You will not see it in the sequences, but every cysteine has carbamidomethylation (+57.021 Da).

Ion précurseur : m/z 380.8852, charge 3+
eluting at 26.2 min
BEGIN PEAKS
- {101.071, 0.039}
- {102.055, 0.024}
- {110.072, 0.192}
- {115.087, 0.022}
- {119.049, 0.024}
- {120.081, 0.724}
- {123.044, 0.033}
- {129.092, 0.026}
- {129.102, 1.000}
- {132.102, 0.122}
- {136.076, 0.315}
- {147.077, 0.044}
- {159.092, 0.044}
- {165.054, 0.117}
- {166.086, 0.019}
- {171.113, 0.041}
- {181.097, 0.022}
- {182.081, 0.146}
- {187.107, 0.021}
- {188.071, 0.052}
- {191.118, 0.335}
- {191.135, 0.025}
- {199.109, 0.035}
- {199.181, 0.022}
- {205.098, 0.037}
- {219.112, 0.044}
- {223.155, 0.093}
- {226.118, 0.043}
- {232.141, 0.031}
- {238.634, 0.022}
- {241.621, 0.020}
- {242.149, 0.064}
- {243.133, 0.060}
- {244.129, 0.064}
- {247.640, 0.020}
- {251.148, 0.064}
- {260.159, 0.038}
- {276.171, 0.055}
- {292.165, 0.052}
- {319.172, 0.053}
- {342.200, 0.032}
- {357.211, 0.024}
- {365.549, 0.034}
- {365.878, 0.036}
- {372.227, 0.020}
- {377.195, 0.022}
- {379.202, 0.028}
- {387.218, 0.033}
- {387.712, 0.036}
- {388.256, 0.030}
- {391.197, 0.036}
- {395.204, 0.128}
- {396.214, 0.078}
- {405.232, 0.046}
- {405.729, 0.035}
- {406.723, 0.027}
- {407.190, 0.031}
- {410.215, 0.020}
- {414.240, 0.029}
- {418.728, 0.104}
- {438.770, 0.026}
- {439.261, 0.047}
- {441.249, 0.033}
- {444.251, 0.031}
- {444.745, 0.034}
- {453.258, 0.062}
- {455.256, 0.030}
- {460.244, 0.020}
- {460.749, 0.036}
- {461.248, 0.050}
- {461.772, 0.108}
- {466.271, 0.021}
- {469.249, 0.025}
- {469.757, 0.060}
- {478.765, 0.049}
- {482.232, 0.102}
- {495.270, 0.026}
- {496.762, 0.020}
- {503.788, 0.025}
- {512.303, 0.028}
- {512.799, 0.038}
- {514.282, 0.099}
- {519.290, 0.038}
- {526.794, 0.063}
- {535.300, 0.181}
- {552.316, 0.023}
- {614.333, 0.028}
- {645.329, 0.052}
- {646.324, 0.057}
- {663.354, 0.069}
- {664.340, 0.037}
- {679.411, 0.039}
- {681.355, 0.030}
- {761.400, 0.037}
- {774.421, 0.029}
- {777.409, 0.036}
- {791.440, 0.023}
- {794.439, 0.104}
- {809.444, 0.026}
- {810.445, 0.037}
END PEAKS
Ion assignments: 101.07: Q immonium, 120.08: F immonium, 132.10: y1, 136.08: Y immonium, 191.12: a2, 219.11: b2, 242.15: y2-18, 243.13: y2-17, 260.16: y2, 377.20: b6^2, 388.26: y3, 391.20: int FKD, 407.19: int DKY, 441.25: b7^2, 453.26: y7-17^2, 461.77: y7^2, 496.76: b8-17^2, 519.29: int FKDK, 526.79: y8-17^2, 535.30: y8^2, 679.41: y5, 777.41: y6-17, 794.44: y6
Leading candidate: AFKDKYKQL
Posterior probability: 0.50
Next best: AFKDKYKQI, probability 0.50
I/L variants: identical fragment masses.
Neutral mass: 1139.634 Da

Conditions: Sampled organism(s): Homo sapiens. Recorded for this sample: material: prefrontal cortex, sarkosyl-insoluble filament extract; clinical group: FTLD-TDP type C; extract: sarkosyl-insoluble, chymotrypsin digest; fraction: 3. The peptides result from digestion with chymotrypsin. Which instrument and fragmentation? Q Exactive Plus and HCD.